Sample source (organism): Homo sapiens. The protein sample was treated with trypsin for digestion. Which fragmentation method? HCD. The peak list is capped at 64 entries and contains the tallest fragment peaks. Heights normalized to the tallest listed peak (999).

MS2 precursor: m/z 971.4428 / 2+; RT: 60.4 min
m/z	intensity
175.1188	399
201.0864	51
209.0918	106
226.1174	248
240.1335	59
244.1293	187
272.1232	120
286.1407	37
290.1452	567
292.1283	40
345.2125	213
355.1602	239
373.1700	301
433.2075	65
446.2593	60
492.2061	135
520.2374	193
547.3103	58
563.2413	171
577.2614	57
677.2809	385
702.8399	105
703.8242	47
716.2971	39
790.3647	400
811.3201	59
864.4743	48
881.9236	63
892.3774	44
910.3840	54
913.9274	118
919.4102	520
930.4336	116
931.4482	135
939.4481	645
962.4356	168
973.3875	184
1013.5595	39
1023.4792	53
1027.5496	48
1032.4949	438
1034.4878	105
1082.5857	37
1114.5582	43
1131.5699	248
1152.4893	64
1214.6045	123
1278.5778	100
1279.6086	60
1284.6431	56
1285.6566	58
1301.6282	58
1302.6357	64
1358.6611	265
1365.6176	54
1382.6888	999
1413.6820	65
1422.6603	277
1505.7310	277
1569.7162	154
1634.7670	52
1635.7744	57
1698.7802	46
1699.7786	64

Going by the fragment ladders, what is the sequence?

The uncharged mass of the precursor at m/z 971.4428 (2+) is 1940.871 Da.

Start at 19.018 (water plus a proton) and follow the y series from the C-terminus:
y1 175.1188: +156.1010 = R
y2 290.1452: +115.0264 = D
y4 492.2061: +202.0609 = maybe A + M, or D + S; order not shown
y5 563.2413: +71.0352 = A
y6 677.2809: +114.0396 = N
y7 790.3647: +113.0838 = L/I
y8 919.4102: +129.0455 = E
y9 1032.4949: +113.0847 = L/I
y10 1131.5699: +99.0750 = V
y12 1365.6176: +234.0477 = maybe M(+15.99) + S; order not shown
y14 1569.7162: +204.0986 = maybe F + G; order not shown
How far from the last y ion to MH+? 372.16 = a mass that would fit W + W

The b-ion series, read from the N-terminus, with a start of 1.007 (one proton):
b2 244.1293: +243.1220 = maybe D + K, or R + S; order not shown
b3 373.1700: +129.0407 = E
b4 520.2374: +147.0674 = F
b5 577.2614: +57.0240 = G
b7 811.3201: +234.0587 = maybe M(+15.99) + S; order not shown
b8 910.3840: +99.0639 = V
b9 1023.4792: +113.0952 = L/I

Sequence with mass gaps: {243.1220}EFG{234.0587}VLELNA{202.0609}DR. Any L could be I.

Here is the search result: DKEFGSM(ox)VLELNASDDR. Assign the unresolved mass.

- DK: calculated 243.122, observed 243.1220
- SM(ox): calculated 234.067, observed 234.0587
- SD: calculated 202.059, observed 202.0609
The peptide's calculated mass is 1940.879 Da.

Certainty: 99%
Peak labels: y1 175.1188, b2-18 226.1174, b2 244.1293, y2 290.1452, internal-FGS 292.1283, b3-18 355.1602, b3 373.1700, y4 492.2061, b4 520.2374, y5 563.2413, b5 577.2614, y6 677.2809, y7 790.3647, b7 811.3201, b8-18 892.3774, b8 910.3840, y16^2 913.9274, y8 919.4102, p-64^2 939.4481, p-18^2 962.4356, b9 1023.4792, y9 1032.4949, y10 1131.5699, y11-64 1214.6045, y11 1278.5778, y12-64 1301.6282, y12-64+i 1302.6357, y12 1365.6176, y13 1422.6603, y14 1569.7162, y15-64 1634.7670, y15-64+i 1635.7744, y15 1698.7802, y15+i 1699.7786